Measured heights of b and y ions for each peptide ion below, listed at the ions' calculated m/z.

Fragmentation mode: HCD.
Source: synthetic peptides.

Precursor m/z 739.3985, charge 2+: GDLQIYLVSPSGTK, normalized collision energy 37
147.1128 5 <y1>
173.0557 4 <b2>
248.1605 6 <y2>
286.1397 35 <b3>
305.1819 17 <y3>
392.2140 10 <y4>
414.1983 14 <b4>
489.2667 100 <y5>
527.2824 7 <b5>
576.2988 77 <y6>
675.3672 32 <y7>
690.3457 3 <b6>
788.4512 25 <y8>
951.5146 48 <y9>
989.5302 1 <b9>
1064.5986 14 <y10>
1192.6572 1 <y11>

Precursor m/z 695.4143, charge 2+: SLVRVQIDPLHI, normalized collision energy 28
132.1019 4 <y1>
201.1234 6 <b2>
269.1608 79 <y2>
382.2449 4 <y3>
456.2929 2 <b4>
479.2976 61 <y4>
504.7955 12 <b9++>
594.3246 4 <y5>
629.8669 80 <b11++>
796.5040 8 <b7>
911.5309 100 <b8>
1008.5837 4 <b9>
1121.6677 97 <b10>
1189.7052 3 <y10>

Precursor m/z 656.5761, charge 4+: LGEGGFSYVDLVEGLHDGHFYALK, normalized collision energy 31
147.1128 13 <y1>
171.1128 27 <b2>
260.1969 13 <y2>
300.1554 11 <b3>
331.2340 12 <y3>
357.1768 3 <b4>
414.1983 3 <b5>
418.2267 3 <y7++>
419.8840 2 <y11+++>
462.8982 2 <y12+++>
475.7402 2 <y8++>
494.2973 9 <y4>
495.9210 7 <y13+++>
533.6157 4 <y14+++>
544.2696 20 <y9++>
561.2667 10 <b6>
571.9580 4 <y15+++>
600.8116 5 <y10++>
604.9808 3 <y16+++>
629.3224 44 <y11++>
641.3657 6 <y5>
648.2988 16 <b7>
659.3353 2 <y17+++>
688.3459 2 <y18+++>
693.8437 70 <y12++>
737.3688 2 <y19+++>
743.3779 69 <y13++>
756.3759 1 <y20+++>
778.4246 2 <y6>
799.9199 34 <y14++>
811.3621 19 <b8>
835.4461 10 <y7>
837.4121 2 <b16++>
857.4334 100 <y15++>
906.9676 39 <y16++>
910.4305 3 <b9>
950.4730 9 <y8>
988.4993 13 <y17++>
1025.4574 23 <b10>
1032.0153 19 <y18++>
1087.5320 9 <y9>
1105.5494 2 <y19++>
1134.0602 1 <y20++>
1138.5415 5 <b11>
1162.5709 4 <y21++>
1200.6160 1 <y10>
1257.6375 5 <y11>
1386.6801 4 <y12>

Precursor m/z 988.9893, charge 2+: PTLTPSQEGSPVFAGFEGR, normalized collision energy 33
175.1190 22 <y1>
199.1077 100 <b2>
232.1404 30 <y2>
312.1918 57 <b3>
361.1830 8 <y3>
413.2395 62 <b4>
565.2729 28 <y5>
636.3100 31 <y6>
783.3784 80 <y7>
833.3970 8 <y16++>
979.4996 61 <y9>
1066.5316 12 <y10>
1123.5531 40 <y11>
1252.5957 26 <y12>
1467.6863 9 <y14>
1564.7390 65 <y15>

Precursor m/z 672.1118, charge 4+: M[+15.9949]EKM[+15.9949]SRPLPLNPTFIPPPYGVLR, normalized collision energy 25
352.7081 3 <y6++>
401.2345 15 <y7++>
443.8933 1 <b11+++>
449.7609 100 <y8++>
503.2464 1 <b8++>
506.3029 6 <y9++>
509.9268 5 <b13+++>
596.6443 2 <b15+++>
607.3562 1 <y5>
608.3149 4 <b10++>
665.3363 28 <b11++>
704.4090 9 <y6>
764.3865 17 <b13++>
801.4617 21 <y7>
837.9207 54 <b14++>
894.4628 40 <b15++>
898.5145 82 <y8>
1011.5986 4 <y9>
1158.6670 5 <y10>